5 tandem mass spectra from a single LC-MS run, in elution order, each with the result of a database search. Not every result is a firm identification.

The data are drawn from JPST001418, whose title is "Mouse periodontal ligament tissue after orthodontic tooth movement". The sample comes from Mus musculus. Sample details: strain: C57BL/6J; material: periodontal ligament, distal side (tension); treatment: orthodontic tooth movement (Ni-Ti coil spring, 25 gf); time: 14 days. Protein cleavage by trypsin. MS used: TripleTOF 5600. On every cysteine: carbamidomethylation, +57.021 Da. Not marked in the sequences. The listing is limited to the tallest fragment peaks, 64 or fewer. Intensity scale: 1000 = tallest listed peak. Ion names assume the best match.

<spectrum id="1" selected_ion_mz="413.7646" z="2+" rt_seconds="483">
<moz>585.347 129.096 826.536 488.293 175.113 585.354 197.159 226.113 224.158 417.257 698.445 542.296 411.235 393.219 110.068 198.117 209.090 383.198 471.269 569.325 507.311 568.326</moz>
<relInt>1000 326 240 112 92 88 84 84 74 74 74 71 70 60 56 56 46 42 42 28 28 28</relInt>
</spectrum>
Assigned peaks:
417.26: y3 +NKR
488.29: y4 +A
585.35: y5 +P
698.45: y6 +I
471.27: y4-NH3
568.33: y5-NH3
411.24: int. PANK
Suggested sequence: KIPANKR, 98%
PTMs: none
Calculated mass: 825.5185 Da
Mass error: -4.6 ppm

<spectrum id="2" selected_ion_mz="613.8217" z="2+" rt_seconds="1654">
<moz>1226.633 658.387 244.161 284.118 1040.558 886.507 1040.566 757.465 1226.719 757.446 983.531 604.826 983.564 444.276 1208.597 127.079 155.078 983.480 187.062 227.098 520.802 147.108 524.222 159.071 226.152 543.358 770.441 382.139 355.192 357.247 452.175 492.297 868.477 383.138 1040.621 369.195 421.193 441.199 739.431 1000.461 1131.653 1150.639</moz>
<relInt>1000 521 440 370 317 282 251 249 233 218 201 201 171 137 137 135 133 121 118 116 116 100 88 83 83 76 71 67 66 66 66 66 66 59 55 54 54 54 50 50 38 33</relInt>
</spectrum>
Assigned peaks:
357.25: y3 +LPK
444.28: y4 +S
543.36: y5 +V
658.39: y6 +D
757.45: y7 +V
983.53: y9 +PE
1040.57: y10 +G
983.48: b10
739.43: y7-H2O
868.48: y8-H2O
452.18: b5-H2O
1226.63: p
441.20: int. PEVD
Suggested sequence: GEGPEVDVSLPK, 99%
PTMs: none
Calculated mass: 1225.6190 Da
Mass error: +8.0 ppm

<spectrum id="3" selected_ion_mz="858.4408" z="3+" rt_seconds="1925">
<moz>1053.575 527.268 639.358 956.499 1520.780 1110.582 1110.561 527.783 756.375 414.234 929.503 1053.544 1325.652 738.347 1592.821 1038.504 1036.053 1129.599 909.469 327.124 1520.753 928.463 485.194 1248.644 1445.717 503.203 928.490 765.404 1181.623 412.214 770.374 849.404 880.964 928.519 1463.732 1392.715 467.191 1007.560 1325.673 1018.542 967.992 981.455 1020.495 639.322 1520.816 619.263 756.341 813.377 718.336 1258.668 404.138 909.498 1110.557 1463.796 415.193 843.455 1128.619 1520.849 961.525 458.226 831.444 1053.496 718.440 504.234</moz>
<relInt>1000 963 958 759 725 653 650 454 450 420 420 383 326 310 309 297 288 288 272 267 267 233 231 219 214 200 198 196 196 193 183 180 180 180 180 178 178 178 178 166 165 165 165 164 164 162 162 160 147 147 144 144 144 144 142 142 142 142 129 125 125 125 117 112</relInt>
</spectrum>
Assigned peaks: none
Suggested sequence: unidentified

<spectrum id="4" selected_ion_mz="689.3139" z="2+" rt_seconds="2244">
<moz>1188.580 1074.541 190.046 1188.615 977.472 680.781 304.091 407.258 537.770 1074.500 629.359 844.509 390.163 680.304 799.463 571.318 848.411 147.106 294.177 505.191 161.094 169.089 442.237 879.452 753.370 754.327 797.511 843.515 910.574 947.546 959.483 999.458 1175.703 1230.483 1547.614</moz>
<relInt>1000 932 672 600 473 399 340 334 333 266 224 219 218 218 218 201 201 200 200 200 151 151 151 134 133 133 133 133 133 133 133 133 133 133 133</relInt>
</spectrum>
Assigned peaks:
294.18: y2 +FK
407.26: y3 +L
848.41: y6 +YDY
977.47: y7 +E
1074.50: y8 +P
537.77: y8^2
1188.58: y9 +N
304.09: b2 +(ac)-M(ox)N
680.30: p-H2O^2
680.78: p-NH3^2
390.16: int. PEY
505.19: int. PEYD
Suggested sequence: (ac)-M(ox)NPEYDYLFK, 99%
PTMs: acetylation on the N-terminus and oxidation on M1
Calculated mass: 1376.5959 Da
Mass error: +12.6 ppm

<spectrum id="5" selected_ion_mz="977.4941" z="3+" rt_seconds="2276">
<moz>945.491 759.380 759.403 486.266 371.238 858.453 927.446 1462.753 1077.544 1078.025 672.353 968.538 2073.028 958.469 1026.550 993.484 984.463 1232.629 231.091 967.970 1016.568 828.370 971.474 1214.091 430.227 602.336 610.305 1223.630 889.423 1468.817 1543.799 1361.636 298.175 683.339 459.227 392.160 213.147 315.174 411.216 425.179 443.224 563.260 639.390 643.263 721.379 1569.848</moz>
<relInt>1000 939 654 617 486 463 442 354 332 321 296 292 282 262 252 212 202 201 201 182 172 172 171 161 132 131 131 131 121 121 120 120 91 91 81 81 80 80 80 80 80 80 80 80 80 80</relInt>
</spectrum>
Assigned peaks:
371.24: y3 +PVR
486.27: y4 +D
672.35: y5 +W
759.38: y6 +S
858.45: y7 +V
945.49: y8 +S
1361.64: y12
828.37: b8
927.45: b9 +V
993.48: y18-H2O^2
971.47: p-H2O^3
443.22: int. VTNQ
Suggested sequence: TEIDGPTNVVTNQVTEDTASVSWDPVR, 90%
PTMs: none
Calculated mass: 2929.3941 Da
Mass error: +22.6 ppm